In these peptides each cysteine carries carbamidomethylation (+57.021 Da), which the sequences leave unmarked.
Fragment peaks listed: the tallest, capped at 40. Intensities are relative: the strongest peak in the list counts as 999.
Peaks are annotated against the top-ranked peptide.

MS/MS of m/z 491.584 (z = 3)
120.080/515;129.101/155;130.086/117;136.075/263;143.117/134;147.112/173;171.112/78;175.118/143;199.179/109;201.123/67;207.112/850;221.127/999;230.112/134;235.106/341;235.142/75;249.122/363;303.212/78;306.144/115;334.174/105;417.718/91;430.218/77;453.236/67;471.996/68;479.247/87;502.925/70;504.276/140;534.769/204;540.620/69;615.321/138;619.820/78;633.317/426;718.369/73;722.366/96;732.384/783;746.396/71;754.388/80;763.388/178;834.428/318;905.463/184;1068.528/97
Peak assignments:
- 207.112: a2
- 120.080: Imm-F
- 235.106: b2
- 834.428: y7
- 136.075: Imm-Y
- 534.769: y9^2+
- 905.463: y8
- 763.388: y6
- 175.118: y1
- 143.117: internal AV-CO
- 306.144: b3
- 334.174: internal AVY
- 1068.528: y9
- 417.718: y7^2+
- 303.212: y2
- 171.112: internal AV
- 619.820: y11^2+
- 453.236: y8^2+
Best match: SFAVYAATETEKR [99%]
Modified residues: none | Theoretical neutral mass: 1471.7307 Da | Explained intensity: 47% | Cleavages seen: 8 of 12 | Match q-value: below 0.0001 | From protein: Uncharacterized protein ZK632.12 (ZK632.12, P34657) | Order not fixed by the main ion series: S1-F2, T8-E11

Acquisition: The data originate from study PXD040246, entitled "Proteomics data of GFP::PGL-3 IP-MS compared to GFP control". Species: Caenorhabditis elegans. Recorded for this sample: material: embryos; treatment: heat stress (26 °C); extract: GFP-Trap immunoprecipitation. Proteolysis was carried out with trypsin. Instrument = Orbitrap Exploris 480; fragmentation = HCD.